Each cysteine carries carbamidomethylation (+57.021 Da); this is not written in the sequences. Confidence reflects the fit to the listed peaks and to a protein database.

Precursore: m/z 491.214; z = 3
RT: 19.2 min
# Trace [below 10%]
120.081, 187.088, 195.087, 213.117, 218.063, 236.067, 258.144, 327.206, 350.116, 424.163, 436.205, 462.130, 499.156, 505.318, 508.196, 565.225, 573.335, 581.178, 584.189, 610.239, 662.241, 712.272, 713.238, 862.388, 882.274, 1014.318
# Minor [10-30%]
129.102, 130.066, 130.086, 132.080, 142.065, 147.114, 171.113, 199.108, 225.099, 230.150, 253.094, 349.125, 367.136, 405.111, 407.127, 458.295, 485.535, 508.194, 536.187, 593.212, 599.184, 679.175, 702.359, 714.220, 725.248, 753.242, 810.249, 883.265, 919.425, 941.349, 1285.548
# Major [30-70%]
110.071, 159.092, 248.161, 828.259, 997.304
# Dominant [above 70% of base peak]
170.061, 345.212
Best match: WNDHGCEDLPTK - 99%
Modified residues: only the fixed ones | Theoretical neutral mass: 1470.6198 Da | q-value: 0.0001 | Protein match: Polymeric immunoglobulin receptor (PIGR, P01832) | Protein's organism: Oryctolagus cuniculus | Precursor neutral mass: 1470.620 Da | Residues whose order the peaks leave open: N2-H4
Ions assigned:
m/z 147.114: y(1)
m/z 248.161: y(2)
m/z 345.212: y(3)
m/z 458.295: y(4)
m/z 573.335: y(5)
m/z 702.359: y(6)
m/z 862.388: y(7)
m/z 919.425: y(8)
m/z 1285.548: y(11)
m/z 610.239: b(5)
m/z 1014.318: b(8)
m/z 129.102: y(1)-H2O
m/z 130.086: y(1)-NH3
m/z 230.150: y(2)-H2O
m/z 327.206: y(3)-H2O
m/z 536.187: b(4)-NH3
m/z 593.212: b(5)-NH3
m/z 753.242: b(6)-NH3
m/z 882.274: b(7)-NH3
m/z 997.304: b(8)-NH3
m/z 499.156: b(8)-NH3 2+
m/z 485.535: precursor-NH3 3+
m/z 171.113: internal-PT-CO
m/z 195.087: internal-HG
m/z 199.108: internal-PT
m/z 225.099: internal-DH-CO
m/z 253.094: internal-DH
m/z 367.136: internal-NDH
m/z 405.111: internal-CED
m/z 462.130: internal-GCED
m/z 110.071: imm(H)
m/z 159.092: imm(W)

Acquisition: The sample was prepared from Oryctolagus cuniculus. Conditions of this sample: strain: paternal line R; material: seminal plasma; extract: 1D SDS-PAGE gel slices, in-gel trypsin digest. Protease used: trypsin. Mass spectrometer: TripleTOF 5600.